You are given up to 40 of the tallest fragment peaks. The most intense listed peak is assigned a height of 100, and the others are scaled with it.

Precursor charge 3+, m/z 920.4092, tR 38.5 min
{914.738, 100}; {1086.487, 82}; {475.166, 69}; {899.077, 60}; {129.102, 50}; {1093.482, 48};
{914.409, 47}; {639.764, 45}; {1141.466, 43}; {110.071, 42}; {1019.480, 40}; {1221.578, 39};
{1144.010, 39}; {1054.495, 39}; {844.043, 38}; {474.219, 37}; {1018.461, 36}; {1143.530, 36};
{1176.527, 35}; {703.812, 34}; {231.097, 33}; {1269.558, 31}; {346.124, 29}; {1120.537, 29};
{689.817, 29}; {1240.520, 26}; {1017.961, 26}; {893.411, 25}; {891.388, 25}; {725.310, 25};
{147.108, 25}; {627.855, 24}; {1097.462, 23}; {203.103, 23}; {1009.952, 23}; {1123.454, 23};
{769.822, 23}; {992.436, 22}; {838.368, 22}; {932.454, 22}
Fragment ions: no assignments
Sequence: no confident match

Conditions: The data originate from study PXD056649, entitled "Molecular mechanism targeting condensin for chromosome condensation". The origin of the sample is Saccharomyces cerevisiae. enzyme=trypsin. The instrument used was Orbitrap Fusion Lumos.